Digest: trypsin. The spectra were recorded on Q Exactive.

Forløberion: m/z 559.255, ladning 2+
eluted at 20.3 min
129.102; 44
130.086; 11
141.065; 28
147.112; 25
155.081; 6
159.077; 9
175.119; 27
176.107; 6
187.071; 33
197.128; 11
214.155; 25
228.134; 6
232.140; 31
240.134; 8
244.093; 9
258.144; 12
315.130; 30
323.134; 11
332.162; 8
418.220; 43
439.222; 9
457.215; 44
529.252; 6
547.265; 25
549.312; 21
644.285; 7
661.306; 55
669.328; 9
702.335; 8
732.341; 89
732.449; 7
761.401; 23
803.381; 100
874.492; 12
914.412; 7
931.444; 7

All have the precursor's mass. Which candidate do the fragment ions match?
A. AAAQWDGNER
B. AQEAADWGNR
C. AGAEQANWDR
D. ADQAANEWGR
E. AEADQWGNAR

It is D, ADQAANEWGR. Matched b and y ions: 1 for A, 1 for B, 2 for C, 10 for D and 1 for E.

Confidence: 99%
Annotation: 175.119 = y1; 232.140 = y2; 418.220 = y3; 547.265 = y4; 661.306 = y5; 732.341 = y6; 803.381 = y7; 931.444 = y8; 187.071 = b2; 315.130 = b3; 529.252 = y4-H2O; 644.285 = y5-NH3; 914.412 = y8-NH3; 457.215 = y8-H2O 2+; 159.077 = a2; 244.093 = internal DQ